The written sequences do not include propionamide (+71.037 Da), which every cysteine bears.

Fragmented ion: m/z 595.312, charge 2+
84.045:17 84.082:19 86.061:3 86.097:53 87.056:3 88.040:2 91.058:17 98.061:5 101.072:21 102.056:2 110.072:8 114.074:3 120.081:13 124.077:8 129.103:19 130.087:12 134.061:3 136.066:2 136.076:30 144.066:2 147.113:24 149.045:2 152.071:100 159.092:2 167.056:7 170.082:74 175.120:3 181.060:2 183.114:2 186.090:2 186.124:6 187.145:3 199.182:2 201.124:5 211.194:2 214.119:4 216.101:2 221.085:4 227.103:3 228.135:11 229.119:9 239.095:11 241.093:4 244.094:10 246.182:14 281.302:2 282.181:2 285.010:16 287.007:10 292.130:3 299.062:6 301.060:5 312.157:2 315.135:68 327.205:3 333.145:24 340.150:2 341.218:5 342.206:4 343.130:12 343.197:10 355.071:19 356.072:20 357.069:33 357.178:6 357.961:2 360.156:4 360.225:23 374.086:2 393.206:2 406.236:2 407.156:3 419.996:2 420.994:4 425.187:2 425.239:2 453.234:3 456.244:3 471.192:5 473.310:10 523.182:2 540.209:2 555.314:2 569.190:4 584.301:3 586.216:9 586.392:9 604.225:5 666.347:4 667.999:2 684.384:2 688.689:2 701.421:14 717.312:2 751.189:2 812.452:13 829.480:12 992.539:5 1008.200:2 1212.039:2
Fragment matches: 147.113 [y(1) +K], 246.182 [y(2) +V], 360.225 [y(3) +N], 473.310 [y(4) +I], 586.392 [y(5) +L], 701.421 [y(6) +D], 604.225 [b(5)], 717.312 [b(6) +L], 129.103 [y(1)-H2O], 130.087 [y(1)-NH3], 343.197 [y(3)-NH3], 342.206 [y(6)-H2O^2], 471.192 [b(4)-H2O], 586.216 [b(5)-H2O], 84.045 [a(1)], 327.205 [int(INV)], 341.218 [int(LIN)], 456.244 [int(DLIN)], 84.082 [Imm-K-NH3], 86.097 [Imm-L/I], 87.056 [Imm-N], 88.040 [Imm-D], 101.072 [Imm-Q], 102.056 [Imm-E], 120.081 [Imm-F]
Interpretation: [Gln->pyro-Glu]-QTEFDLINVK 70%; else [Gln->pyro-Glu]-QTFEDLINVK 25%
The order of two neighbouring residues is in doubt.
Precursor neutral mass: 1188.609 Da

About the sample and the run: Material from Homo sapiens was analysed. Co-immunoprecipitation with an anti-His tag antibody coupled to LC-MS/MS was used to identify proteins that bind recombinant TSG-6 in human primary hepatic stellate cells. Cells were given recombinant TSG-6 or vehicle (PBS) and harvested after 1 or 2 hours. Conditions of this sample: material: primary hepatic stellate cells; treatment: vehicle (PBS); time: 1 h; extract: anti-His tag co-immunoprecipitation. The proteins underwent trypsin digestion. Instrument and fragmentation method: Orbitrap Fusion, HCD.